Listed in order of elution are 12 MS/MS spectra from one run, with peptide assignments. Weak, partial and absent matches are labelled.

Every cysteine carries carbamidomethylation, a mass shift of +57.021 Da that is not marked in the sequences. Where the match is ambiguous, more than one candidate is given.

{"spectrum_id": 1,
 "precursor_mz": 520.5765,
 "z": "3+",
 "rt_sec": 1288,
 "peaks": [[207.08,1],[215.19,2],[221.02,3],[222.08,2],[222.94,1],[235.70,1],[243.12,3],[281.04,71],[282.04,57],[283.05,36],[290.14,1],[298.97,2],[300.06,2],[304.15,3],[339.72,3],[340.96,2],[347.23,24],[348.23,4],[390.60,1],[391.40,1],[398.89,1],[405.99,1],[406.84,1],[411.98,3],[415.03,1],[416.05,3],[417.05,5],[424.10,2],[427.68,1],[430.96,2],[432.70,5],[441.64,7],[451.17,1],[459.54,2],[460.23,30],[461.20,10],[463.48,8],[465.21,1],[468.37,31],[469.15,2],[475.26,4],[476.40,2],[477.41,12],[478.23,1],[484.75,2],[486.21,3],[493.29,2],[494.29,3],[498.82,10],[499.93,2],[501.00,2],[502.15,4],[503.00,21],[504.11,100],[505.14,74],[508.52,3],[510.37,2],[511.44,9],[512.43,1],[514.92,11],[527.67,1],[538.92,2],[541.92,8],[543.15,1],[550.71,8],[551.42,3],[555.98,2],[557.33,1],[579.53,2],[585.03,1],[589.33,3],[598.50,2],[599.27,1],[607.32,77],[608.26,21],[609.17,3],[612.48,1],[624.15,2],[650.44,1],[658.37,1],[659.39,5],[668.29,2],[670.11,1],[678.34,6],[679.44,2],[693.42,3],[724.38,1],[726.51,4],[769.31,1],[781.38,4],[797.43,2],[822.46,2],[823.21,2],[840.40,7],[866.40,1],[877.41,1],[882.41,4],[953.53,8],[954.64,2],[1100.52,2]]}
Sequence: IEAHSENTAM[+15.9949]IGDR
Certainty: confident, 99%
Mods: oxidation on M10 | Taxon: Cutibacterium granulosum
Fragment ions: [(347.23, "y3"), (460.23, "y4"), (607.32, "y5"), (304.15, "y5^2"), (678.34, "y6"), (339.72, "y6^2"), (659.39, "y12^2"), (243.12, "b2"), (781.38, "b7"), (882.41, "b8"), (441.64, "b8^2"), (953.53, "b9"), (477.41, "b9^2"), (1100.52, "b10"), (550.71, "b10^2"), (693.42, "b13^2"), (589.33, "y5-18"), (503.00, "y9-18^2"), (468.37, "b9-18^2"), (514.92, "prec-18^3"), (461.20, "y4+i"), (608.26, "y5+i"), (679.44, "y6+i"), (954.64, "b9+i")]

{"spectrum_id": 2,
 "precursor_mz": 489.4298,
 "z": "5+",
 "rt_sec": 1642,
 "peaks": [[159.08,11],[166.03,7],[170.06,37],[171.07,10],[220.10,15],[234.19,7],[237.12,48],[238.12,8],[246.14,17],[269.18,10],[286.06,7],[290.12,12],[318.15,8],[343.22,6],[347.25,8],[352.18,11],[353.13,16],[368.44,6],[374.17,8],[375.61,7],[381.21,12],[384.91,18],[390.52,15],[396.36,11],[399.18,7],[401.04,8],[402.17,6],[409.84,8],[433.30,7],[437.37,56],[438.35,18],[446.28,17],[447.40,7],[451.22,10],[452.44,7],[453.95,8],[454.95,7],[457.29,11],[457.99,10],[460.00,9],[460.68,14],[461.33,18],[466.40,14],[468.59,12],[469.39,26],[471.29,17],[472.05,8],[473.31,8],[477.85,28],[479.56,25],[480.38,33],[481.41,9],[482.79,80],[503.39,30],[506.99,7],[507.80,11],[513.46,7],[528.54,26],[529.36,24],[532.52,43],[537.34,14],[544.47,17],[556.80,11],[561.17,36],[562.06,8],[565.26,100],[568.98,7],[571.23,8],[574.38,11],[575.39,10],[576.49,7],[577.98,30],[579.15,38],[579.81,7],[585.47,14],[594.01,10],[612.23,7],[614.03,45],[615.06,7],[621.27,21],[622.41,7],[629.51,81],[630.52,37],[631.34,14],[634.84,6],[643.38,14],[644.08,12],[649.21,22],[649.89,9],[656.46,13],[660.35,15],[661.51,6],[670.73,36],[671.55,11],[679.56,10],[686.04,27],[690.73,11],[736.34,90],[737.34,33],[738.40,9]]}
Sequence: WMVHGTSHHLGLDVHDCSQAR
Certainty: confident, 99%
Mods: only the fixed ones
Fragment ions: [(246.14, "y2"), (374.17, "y3"), (461.33, "y4"), (621.27, "y5"), (736.34, "y6"), (437.37, "y7^2"), (629.51, "y11^2"), (686.04, "y12^2"), (503.39, "y13^3"), (318.15, "b2"), (594.01, "b10^2"), (399.18, "b3-18"), (290.12, "a2"), (159.08, "immonium W"), (737.34, "y6+i")]

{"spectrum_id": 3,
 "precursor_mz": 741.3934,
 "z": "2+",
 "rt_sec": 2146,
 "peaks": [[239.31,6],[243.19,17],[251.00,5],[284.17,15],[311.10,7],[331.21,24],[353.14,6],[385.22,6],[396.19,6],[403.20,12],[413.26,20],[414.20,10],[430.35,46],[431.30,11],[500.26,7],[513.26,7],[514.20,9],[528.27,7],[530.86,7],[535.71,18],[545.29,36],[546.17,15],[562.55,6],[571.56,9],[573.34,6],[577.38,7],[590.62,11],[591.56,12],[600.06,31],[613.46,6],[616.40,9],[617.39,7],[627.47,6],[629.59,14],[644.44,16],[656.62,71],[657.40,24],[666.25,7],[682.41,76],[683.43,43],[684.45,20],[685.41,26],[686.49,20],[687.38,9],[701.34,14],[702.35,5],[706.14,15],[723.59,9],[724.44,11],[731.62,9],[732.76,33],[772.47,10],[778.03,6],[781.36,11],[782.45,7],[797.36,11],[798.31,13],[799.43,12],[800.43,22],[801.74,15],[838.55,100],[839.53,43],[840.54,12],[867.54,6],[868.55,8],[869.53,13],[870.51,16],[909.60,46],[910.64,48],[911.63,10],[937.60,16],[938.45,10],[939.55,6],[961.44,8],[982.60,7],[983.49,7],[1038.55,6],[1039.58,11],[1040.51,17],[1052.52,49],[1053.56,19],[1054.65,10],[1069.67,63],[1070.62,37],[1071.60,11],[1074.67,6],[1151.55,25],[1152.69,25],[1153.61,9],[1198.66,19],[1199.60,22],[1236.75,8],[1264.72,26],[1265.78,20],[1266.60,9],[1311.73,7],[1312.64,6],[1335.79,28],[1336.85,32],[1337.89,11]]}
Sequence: AVLECAGVHDVLAK
Certainty: confident, 99%
Mods: only the fixed ones | Taxon: Cutibacterium granulosum
Fragment ions: [(331.21, "y3"), (430.35, "y4"), (545.29, "y5"), (682.41, "y6"), (781.36, "y7"), (838.55, "y8"), (909.60, "y9"), (1069.67, "y10"), (1198.66, "y11"), (600.06, "y11^2"), (1311.73, "y12"), (656.62, "y12^2"), (706.14, "y13^2"), (284.17, "b3"), (413.26, "b4"), (573.34, "b5"), (644.44, "b6"), (701.34, "b7"), (800.43, "b8"), (937.60, "b9"), (1052.52, "b10"), (1151.55, "b11"), (1264.72, "b12"), (1335.79, "b13"), (528.27, "y5-17"), (385.22, "a4"), (616.40, "a6"), (772.47, "a8"), (1236.75, "a12"), (732.76, "prec-18^2"), (431.30, "y4+i"), (546.17, "y5+i"), (683.43, "y6+i"), (702.35, "b7+i"), (839.53, "y8+i"), (938.45, "b9+i"), (1053.56, "b10+i"), (1070.62, "y10+i"), (1265.78, "b12+i"), (1312.64, "y12+i")]

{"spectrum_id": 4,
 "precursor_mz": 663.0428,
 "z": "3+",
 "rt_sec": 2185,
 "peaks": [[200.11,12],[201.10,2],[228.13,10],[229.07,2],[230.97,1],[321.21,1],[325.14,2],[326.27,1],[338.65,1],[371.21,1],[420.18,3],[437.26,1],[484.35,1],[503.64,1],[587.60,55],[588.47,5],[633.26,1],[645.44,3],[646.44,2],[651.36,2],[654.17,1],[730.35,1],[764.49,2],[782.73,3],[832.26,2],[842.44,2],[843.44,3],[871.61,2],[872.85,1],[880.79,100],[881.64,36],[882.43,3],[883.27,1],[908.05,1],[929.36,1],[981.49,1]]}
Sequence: NIPVGTTIHAVELRPGGGAK
Certainty: tentative, 60%
Fragment ions: [(782.73, "y16^2"), (880.79, "y18^2"), (587.60, "y18^3"), (228.13, "b2"), (200.11, "a2 or y2-18")]

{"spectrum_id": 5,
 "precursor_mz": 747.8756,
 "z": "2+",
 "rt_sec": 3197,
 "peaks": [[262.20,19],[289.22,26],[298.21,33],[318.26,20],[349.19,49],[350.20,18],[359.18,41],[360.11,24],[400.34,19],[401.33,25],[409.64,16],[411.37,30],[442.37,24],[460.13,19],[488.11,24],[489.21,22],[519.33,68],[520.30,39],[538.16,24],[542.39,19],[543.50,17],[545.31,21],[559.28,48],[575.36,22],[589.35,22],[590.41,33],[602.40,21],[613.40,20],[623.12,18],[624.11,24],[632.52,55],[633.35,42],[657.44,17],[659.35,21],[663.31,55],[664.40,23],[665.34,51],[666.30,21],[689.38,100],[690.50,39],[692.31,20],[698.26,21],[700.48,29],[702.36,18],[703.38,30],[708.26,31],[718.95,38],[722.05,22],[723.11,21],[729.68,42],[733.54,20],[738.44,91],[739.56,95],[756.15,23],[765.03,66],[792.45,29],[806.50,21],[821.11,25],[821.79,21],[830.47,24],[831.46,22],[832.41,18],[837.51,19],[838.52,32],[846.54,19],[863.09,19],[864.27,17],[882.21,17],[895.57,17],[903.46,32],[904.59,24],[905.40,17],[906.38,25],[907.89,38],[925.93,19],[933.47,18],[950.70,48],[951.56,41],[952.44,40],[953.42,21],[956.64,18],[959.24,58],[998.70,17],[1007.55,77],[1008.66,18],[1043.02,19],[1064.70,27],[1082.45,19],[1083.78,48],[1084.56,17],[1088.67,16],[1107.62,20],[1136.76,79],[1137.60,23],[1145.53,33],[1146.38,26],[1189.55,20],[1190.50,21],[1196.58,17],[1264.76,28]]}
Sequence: MVQEGNFGIMVAAK
Certainty: confident, 99%
Mods: none | Taxon: Cutibacterium granulosum
Fragment ions: [(289.22, "y3"), (519.33, "y5"), (632.52, "y6"), (689.38, "y7"), (950.70, "y9"), (1007.55, "y10"), (1136.76, "y11"), (1264.76, "y12"), (359.18, "b3"), (488.11, "b4"), (545.31, "b5"), (659.35, "b6"), (806.50, "b7"), (1107.62, "b10"), (1189.55, "b11-17"), (690.50, "y7+i"), (1008.66, "y10+i"), (1137.60, "y11+i")]

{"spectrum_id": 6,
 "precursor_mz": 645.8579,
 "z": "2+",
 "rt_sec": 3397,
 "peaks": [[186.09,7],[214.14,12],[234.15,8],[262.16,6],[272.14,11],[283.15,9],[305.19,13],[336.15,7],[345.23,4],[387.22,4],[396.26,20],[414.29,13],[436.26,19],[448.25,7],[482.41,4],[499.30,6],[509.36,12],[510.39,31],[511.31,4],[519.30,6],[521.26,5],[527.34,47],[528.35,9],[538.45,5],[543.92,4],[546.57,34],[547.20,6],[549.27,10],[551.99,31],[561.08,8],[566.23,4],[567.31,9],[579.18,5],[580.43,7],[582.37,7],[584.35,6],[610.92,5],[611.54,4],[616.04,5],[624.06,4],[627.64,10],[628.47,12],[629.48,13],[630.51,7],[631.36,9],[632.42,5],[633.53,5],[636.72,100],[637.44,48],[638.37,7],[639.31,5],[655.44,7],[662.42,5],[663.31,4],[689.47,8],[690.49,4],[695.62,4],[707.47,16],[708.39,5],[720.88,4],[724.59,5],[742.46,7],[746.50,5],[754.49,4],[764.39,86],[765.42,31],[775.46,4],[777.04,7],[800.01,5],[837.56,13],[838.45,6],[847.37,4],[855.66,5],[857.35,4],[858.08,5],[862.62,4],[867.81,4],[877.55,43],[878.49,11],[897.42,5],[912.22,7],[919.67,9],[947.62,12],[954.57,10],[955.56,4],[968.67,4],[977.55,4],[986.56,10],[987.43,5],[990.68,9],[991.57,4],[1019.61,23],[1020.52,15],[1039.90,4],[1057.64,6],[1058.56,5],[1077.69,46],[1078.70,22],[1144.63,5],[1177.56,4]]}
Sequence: NVSLLGASLMASK
Certainty: confident, 99%
Mods: none | Taxon: Cutibacterium granulosum
Fragment ions: [(234.15, "y2"), (305.19, "y3"), (436.26, "y4"), (549.27, "y5"), (707.47, "y7"), (764.39, "y8"), (877.55, "y9"), (990.68, "y10"), (1077.69, "y11"), (214.14, "b2"), (414.29, "b4"), (527.34, "b5"), (584.35, "b6"), (655.44, "b7"), (742.46, "b8"), (855.66, "b9"), (986.56, "b10"), (1057.64, "b11"), (1144.63, "b12"), (689.47, "y7-18"), (746.50, "y8-18"), (283.15, "b3-18"), (396.26, "b4-18"), (509.36, "b5-18"), (510.39, "b5-17"), (567.31, "b6-17"), (837.56, "b9-18"), (186.09, "a2"), (499.30, "a5"), (636.72, "prec-18^2"), (511.31, "b5-17+i"), (528.35, "b5+i"), (690.49, "y7-18+i"), (708.39, "y7+i"), (765.42, "y8+i"), (878.49, "y9+i"), (987.43, "b10+i"), (991.57, "y10+i"), (1058.56, "b11+i"), (1078.70, "y11+i")]

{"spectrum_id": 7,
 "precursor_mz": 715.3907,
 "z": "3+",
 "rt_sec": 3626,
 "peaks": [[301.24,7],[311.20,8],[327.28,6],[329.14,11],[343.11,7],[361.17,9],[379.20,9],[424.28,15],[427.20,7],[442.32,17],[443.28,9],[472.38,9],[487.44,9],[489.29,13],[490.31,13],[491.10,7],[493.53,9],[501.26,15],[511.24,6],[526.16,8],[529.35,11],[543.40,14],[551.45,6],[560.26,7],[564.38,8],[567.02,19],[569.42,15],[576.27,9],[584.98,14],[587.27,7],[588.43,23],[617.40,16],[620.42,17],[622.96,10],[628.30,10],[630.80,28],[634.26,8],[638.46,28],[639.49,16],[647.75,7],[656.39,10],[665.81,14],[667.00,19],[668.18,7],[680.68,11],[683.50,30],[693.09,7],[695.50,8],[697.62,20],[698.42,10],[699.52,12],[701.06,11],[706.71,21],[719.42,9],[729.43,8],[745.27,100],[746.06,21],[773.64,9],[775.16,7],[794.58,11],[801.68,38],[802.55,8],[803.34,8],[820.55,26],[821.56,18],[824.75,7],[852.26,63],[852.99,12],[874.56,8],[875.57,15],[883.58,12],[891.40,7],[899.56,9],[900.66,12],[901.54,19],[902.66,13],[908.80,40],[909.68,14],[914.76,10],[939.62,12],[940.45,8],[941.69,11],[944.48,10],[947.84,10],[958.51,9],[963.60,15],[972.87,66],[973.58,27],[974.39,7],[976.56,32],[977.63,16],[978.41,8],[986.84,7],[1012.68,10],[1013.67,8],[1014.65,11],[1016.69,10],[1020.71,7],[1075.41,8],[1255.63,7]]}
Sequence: SLGALTIGVVTRPFSFEGHR
Certainty: confident, 99%
Mods: none | Taxon: Cutibacterium granulosum
Fragment ions: [(976.56, "y8"), (567.02, "y9^2"), (617.40, "y10^2"), (667.00, "y11^2"), (745.27, "y13^2"), (801.68, "y14^2"), (852.26, "y15^2"), (908.80, "y16^2"), (972.87, "y18^2"), (329.14, "b4"), (442.32, "b5"), (543.40, "b6"), (656.39, "b7"), (1012.68, "b11"), (584.98, "b12^2"), (311.20, "b4-18"), (424.28, "b5-18"), (638.46, "b7-18"), (695.50, "b8-18"), (301.24, "a4"), (628.30, "y5-17 or a7"), (977.63, "y8+i"), (1013.67, "b11+i")]

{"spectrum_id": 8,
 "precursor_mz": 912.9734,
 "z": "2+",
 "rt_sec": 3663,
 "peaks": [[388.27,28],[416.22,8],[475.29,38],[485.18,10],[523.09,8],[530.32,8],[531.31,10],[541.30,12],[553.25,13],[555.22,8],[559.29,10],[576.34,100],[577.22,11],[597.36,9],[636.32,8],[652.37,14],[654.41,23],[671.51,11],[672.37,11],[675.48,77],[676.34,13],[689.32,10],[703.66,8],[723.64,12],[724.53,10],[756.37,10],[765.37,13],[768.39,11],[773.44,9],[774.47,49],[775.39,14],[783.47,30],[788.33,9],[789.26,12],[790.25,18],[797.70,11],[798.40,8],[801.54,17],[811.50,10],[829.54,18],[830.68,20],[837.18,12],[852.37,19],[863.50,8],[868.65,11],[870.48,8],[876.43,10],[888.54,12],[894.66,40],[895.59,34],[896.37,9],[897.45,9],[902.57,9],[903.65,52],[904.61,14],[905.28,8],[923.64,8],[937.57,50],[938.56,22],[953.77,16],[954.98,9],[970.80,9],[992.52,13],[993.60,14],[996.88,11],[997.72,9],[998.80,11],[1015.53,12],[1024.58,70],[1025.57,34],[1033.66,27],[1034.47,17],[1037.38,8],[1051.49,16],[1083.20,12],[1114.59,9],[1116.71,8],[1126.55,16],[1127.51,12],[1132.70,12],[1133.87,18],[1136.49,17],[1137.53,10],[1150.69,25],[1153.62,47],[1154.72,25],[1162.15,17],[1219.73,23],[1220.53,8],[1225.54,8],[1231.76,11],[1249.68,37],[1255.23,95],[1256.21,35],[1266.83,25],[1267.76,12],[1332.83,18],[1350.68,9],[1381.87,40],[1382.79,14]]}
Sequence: VSTGVDLESYVVTSGGVR
Certainty: confident, 99%
Mods: none | Taxon: Cutibacterium granulosum
Fragment ions: [(388.27, "y4"), (475.29, "y5"), (576.34, "y6"), (675.48, "y7"), (774.47, "y8"), (937.57, "y9"), (1024.58, "y10"), (1153.62, "y11"), (1266.83, "y12"), (1381.87, "y13"), (863.50, "y17^2"), (559.29, "b6"), (672.37, "b7"), (801.54, "b8"), (888.54, "b9"), (1051.49, "b10"), (1150.69, "b11"), (1249.68, "b12"), (1350.68, "b13"), (541.30, "b6-18"), (654.41, "b7-18"), (783.47, "b8-18"), (870.48, "b9-18"), (531.31, "a6"), (773.44, "a8"), (903.65, "prec-18^2"), (577.22, "y6+i"), (676.34, "y7+i"), (775.39, "y8+i"), (938.56, "y9+i"), (1025.57, "y10+i"), (1154.72, "y11+i"), (1267.76, "y12+i"), (1382.79, "y13+i")]

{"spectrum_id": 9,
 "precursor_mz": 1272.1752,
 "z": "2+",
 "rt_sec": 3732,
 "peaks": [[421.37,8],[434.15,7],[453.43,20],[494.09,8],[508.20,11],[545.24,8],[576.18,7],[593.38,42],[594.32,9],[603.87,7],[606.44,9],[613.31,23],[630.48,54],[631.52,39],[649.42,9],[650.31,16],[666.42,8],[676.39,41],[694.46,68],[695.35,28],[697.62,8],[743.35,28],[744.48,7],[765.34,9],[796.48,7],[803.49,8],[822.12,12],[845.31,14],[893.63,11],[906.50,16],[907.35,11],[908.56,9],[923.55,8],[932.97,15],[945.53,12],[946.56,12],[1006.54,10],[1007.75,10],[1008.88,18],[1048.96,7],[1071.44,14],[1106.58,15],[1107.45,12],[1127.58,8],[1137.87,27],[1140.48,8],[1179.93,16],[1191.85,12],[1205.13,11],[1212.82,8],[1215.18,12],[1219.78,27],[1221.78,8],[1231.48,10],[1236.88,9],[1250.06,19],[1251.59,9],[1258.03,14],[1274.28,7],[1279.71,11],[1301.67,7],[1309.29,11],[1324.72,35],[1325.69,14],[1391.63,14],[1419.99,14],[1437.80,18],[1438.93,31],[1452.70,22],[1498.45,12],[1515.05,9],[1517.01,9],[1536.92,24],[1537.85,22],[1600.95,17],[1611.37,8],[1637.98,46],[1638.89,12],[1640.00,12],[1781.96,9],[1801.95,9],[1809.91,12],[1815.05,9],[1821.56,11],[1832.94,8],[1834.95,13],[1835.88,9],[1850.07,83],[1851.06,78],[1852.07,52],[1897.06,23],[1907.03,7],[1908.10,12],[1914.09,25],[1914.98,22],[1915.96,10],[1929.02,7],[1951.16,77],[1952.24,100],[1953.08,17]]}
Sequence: SLAAHLTPDTVISYETTLPVGTTR
Certainty: fairly confident, 90%
Mods: none | Taxon: Cutibacterium granulosum
Fragment ions: [(434.15, "y4"), (630.48, "y6"), (945.53, "y9"), (1324.72, "y12"), (1437.80, "y13"), (1536.92, "y14"), (1637.98, "y15"), (1850.07, "y17"), (1951.16, "y18"), (593.38, "b6"), (694.46, "b7"), (906.50, "b9"), (1007.75, "b10"), (1106.58, "b11"), (1219.78, "b12"), (1914.09, "b18"), (676.39, "b7-18"), (666.42, "a7"), (594.32, "b6+i"), (695.35, "b7+i"), (907.35, "b9+i"), (1107.45, "b11+i"), (1325.69, "y12+i"), (1537.85, "y14+i"), (1638.89, "y15+i"), (1851.06, "y17+i"), (1914.98, "b18+i"), (1952.24, "y18+i")]

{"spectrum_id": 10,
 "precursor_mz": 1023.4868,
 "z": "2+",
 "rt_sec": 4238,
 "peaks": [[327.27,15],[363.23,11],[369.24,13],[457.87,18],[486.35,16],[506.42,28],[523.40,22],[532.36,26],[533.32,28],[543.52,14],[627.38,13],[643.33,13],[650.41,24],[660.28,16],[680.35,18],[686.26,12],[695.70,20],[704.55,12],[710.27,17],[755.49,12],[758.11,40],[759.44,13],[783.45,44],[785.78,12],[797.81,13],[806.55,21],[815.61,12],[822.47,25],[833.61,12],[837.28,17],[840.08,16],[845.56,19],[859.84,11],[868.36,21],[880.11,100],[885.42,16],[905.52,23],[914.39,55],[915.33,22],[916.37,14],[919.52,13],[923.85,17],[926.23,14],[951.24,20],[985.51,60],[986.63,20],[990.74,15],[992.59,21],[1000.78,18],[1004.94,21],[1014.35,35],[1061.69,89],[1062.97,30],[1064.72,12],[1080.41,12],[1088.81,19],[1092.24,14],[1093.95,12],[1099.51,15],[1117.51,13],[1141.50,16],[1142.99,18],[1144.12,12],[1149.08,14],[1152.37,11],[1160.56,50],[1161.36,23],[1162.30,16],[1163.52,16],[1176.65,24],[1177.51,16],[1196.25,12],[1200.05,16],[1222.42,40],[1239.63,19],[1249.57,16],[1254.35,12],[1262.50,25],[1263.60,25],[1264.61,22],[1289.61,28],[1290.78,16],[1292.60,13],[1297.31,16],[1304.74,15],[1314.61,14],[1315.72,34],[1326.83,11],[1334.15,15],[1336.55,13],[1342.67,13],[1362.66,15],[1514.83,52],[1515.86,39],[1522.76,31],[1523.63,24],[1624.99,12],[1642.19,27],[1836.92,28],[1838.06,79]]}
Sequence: TGEPFPQEVGVGYMYMLK
Certainty: fairly confident, 90%
Mods: none | Taxon: Cutibacterium granulosum
Fragment ions: [(905.52, "y7"), (1061.69, "y9"), (1160.56, "y10"), (1289.61, "y11"), (1514.83, "y13"), (758.11, "y13^2"), (880.11, "y15^2"), (532.36, "b5"), (985.51, "b9"), (1141.50, "b11"), (868.36, "b8-18"), (1014.35, "prec-18^2"), (986.63, "b9+i"), (1161.36, "y10+i"), (1290.78, "y11+i"), (1515.86, "y13+i")]

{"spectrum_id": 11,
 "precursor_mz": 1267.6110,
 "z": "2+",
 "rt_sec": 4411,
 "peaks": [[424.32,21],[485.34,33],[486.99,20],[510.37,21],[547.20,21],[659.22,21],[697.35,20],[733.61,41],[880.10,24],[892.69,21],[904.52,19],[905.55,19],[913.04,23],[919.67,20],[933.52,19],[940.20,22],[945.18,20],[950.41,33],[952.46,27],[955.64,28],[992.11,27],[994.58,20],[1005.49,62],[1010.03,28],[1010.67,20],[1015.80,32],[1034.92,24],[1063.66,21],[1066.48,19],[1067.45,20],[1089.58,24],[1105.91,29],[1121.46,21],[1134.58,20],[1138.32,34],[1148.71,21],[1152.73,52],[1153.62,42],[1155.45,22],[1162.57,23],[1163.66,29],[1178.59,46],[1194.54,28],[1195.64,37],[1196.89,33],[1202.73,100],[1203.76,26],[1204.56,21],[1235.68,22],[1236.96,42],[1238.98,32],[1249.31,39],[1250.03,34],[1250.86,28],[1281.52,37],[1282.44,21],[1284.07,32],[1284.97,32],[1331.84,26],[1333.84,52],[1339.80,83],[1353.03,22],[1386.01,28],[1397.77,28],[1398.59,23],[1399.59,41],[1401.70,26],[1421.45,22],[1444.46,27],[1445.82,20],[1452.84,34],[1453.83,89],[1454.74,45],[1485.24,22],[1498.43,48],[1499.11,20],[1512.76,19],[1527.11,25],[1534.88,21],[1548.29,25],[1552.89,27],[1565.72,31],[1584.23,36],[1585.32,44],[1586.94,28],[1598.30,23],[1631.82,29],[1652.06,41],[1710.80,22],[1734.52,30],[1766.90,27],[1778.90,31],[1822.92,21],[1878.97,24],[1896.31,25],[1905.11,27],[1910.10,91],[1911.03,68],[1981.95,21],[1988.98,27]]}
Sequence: DSTYSAPLFVTAEFTNNETGEIK
Certainty: fairly confident, 90%
Mods: none | Taxon: Cutibacterium granulosum
Fragment ions: [(547.20, "y5"), (904.52, "y8"), (1005.49, "y9"), (1152.73, "y10"), (1281.52, "y11"), (1453.83, "y13"), (1552.89, "y14"), (1910.10, "y17"), (955.64, "y17^2"), (1034.92, "y19^2"), (1134.58, "y10-18"), (1534.88, "y14-18"), (1063.66, "b10-18"), (1235.68, "b12-18"), (1153.62, "y10+i"), (1282.44, "y11+i"), (1454.74, "y13+i"), (1911.03, "y17+i")]

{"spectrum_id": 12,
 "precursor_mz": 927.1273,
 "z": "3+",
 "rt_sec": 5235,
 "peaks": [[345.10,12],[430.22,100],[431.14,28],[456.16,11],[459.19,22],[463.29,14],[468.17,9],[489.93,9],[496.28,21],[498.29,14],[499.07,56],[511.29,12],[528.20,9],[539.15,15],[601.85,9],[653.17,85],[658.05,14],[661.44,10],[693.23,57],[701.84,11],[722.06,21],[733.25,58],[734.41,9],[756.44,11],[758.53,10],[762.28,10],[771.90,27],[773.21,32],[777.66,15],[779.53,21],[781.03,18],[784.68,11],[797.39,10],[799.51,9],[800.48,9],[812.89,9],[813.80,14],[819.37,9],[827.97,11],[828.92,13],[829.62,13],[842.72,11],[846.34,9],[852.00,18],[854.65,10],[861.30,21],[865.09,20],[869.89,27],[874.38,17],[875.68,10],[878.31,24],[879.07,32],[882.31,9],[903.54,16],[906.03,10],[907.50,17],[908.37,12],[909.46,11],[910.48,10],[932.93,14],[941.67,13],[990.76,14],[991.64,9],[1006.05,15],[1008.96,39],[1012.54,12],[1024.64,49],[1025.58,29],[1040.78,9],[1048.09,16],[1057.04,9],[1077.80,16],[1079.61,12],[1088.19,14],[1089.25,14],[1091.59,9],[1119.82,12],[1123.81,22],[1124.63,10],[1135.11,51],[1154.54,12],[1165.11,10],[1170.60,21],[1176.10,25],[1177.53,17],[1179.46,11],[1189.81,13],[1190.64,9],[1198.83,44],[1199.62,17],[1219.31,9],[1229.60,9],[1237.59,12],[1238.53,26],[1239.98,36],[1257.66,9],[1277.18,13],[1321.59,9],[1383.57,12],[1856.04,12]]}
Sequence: VASDVDFDAHTVGQVDVVPVDAIPADK
Certainty: fairly confident, 90%
Mods: none | Taxon: Cutibacterium granulosum
Fragment ions: [(430.22, "y4"), (463.29, "y9^2"), (1024.64, "y10"), (1123.81, "y11"), (1238.53, "y12"), (733.25, "y14^2"), (1154.54, "y22^2"), (1257.66, "b12"), (658.05, "b13^2"), (722.06, "b14^2"), (828.92, "b16^2"), (878.31, "b17^2"), (907.50, "y9-18"), (762.28, "y15^2 or b15-18^2"), (431.14, "y4+i"), (908.37, "y9-18+i"), (1025.58, "y10+i"), (1124.63, "y11+i")]

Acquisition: Sample origin: Cutibacterium granulosum DSM 20700. Enzyme used for proteolysis: trypsin. Recorded with CID fragmentation (instrument: Orbitrap Fusion Lumos). Fragment masses are of low resolution, good to about 0.5 m/z.